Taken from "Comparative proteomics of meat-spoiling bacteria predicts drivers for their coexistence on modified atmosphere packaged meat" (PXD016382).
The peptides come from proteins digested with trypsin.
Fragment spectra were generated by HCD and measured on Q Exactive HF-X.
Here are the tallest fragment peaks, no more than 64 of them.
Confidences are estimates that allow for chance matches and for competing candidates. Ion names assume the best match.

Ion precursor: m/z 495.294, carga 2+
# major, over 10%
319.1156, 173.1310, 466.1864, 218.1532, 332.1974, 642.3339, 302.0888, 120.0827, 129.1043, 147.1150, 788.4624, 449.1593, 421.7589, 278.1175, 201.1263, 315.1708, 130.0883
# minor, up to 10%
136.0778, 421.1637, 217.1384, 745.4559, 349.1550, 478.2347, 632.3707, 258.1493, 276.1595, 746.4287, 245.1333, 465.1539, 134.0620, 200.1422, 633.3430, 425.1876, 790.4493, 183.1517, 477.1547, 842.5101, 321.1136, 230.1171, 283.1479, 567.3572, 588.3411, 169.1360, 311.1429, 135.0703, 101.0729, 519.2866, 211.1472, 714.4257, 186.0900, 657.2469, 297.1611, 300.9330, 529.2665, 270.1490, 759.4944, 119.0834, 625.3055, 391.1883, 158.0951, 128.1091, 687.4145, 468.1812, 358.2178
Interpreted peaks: {"147.1150": "y1", "276.1595": "y2", "391.1883": "y3", "519.2866": "y4", "632.3707": "y5", "745.4559": "y6", "842.5101": "y7", "421.7589": "y7++", "245.1333": "b2", "358.2178": "b3", "714.4257": "b6", "129.1043": "y1-H2O", "130.0883": "y1-NH3", "258.1493": "y2-H2O", "217.1384": "a2", "120.0827": "imm. F"}
Peptide call: FPIIKDEK
Certainty: very strong, 99%
Molecular formula: C47H76N10O13 | Calculated monoisotopic mass: 988.5593 Da | Explained intensity: 22% | Backbone bonds with an ion: 7 of 7 | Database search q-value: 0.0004 | From protein: Oligopeptidase F (pepF, A0A5F0MEF8) | Organism: Carnobacterium divergens